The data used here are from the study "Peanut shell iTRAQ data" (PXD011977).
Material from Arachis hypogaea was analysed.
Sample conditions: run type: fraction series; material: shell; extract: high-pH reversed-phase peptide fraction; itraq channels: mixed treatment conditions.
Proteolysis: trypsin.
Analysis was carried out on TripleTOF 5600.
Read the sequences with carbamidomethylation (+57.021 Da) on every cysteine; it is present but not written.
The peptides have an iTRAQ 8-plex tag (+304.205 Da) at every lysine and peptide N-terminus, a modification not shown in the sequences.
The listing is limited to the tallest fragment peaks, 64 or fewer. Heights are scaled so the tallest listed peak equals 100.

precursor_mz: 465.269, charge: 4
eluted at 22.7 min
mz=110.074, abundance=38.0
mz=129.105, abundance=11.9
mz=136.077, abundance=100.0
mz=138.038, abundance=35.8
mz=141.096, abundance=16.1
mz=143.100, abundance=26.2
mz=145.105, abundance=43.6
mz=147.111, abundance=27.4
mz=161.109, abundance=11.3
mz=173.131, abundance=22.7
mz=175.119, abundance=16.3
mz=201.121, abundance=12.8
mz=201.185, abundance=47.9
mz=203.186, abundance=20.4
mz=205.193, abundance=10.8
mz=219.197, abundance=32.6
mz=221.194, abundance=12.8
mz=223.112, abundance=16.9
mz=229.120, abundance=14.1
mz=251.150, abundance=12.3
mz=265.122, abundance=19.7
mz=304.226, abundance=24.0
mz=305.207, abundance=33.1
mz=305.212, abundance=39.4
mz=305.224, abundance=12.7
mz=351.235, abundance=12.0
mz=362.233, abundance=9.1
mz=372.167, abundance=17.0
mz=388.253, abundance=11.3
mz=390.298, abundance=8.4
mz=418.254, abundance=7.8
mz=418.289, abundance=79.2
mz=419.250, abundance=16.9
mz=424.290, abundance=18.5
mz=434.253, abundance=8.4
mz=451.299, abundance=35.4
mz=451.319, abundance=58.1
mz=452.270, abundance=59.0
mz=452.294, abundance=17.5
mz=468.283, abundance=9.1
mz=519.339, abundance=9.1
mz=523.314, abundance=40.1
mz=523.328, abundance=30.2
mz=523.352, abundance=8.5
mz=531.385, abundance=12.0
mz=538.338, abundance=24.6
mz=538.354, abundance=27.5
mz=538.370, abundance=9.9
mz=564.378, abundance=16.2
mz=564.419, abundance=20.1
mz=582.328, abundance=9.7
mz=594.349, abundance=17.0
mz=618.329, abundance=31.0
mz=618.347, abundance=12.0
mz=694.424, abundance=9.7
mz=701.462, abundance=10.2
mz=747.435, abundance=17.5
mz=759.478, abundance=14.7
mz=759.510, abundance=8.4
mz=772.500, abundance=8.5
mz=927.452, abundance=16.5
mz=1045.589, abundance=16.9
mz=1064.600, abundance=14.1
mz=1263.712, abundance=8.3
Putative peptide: FAATVEYAHLK
Estimated confidence: 0.99
Modifications: only the fixed ones; Monoisotopic mass: 1857.0610 Da; Intensity explained: 27%; Backbone bonds with an ion: 7 of 10; Order not shown by the fragments: F1-A2, T4-V5, H9-L10
Marked peaks:
mz=110.074, abundance=38.0, ion=immonium H
mz=129.105, abundance=11.9, ion=?
mz=136.077, abundance=100.0, ion=immonium Y
mz=138.038, abundance=35.8, ion=?
mz=141.096, abundance=16.1, ion=?
mz=143.100, abundance=26.2, ion=?
mz=145.105, abundance=43.6, ion=?
mz=147.111, abundance=27.4, ion=?
mz=161.109, abundance=11.3, ion=?
mz=173.131, abundance=22.7, ion=?
mz=175.119, abundance=16.3, ion=?
mz=201.121, abundance=12.8, ion=?
mz=201.185, abundance=47.9, ion=?
mz=203.186, abundance=20.4, ion=?
mz=205.193, abundance=10.8, ion=?
mz=219.197, abundance=32.6, ion=?
mz=221.194, abundance=12.8, ion=?
mz=223.112, abundance=16.9, ion=?
mz=229.120, abundance=14.1, ion=?
mz=251.150, abundance=12.3, ion=?
mz=265.122, abundance=19.7, ion=?
mz=304.226, abundance=24.0, ion=?
mz=305.207, abundance=33.1, ion=?
mz=305.212, abundance=39.4, ion=cleaved tag
mz=305.224, abundance=12.7, ion=?
mz=351.235, abundance=12.0, ion=y3 2+
mz=362.233, abundance=9.1, ion=?
mz=372.167, abundance=17.0, ion=internal YAH
mz=388.253, abundance=11.3, ion=?
mz=390.298, abundance=8.4, ion=?
mz=418.254, abundance=7.8, ion=?
mz=418.289, abundance=79.2, ion=?
mz=419.250, abundance=16.9, ion=?
mz=424.290, abundance=18.5, ion=a1
mz=434.253, abundance=8.4, ion=?
mz=451.299, abundance=35.4, ion=?
mz=451.319, abundance=58.1, ion=y1
mz=452.270, abundance=59.0, ion=?
mz=452.294, abundance=17.5, ion=?
mz=468.283, abundance=9.1, ion=y5 2+
mz=519.339, abundance=9.1, ion=?
mz=523.314, abundance=40.1, ion=b2
mz=523.328, abundance=30.2, ion=?
mz=523.352, abundance=8.5, ion=?
mz=531.385, abundance=12.0, ion=?
mz=538.338, abundance=24.6, ion=?
mz=538.354, abundance=27.5, ion=?
mz=538.370, abundance=9.9, ion=?
mz=564.378, abundance=16.2, ion=?
mz=564.419, abundance=20.1, ion=?
mz=582.328, abundance=9.7, ion=?
mz=594.349, abundance=17.0, ion=b3
mz=618.329, abundance=31.0, ion=?
mz=618.347, abundance=12.0, ion=?
mz=694.424, abundance=9.7, ion=?
mz=701.462, abundance=10.2, ion=y3
mz=747.435, abundance=17.5, ion=?
mz=759.478, abundance=14.7, ion=?
mz=759.510, abundance=8.4, ion=?
mz=772.500, abundance=8.5, ion=y4
mz=927.452, abundance=16.5, ion=?
mz=1045.589, abundance=16.9, ion=?
mz=1064.600, abundance=14.1, ion=y6
mz=1263.712, abundance=8.3, ion=?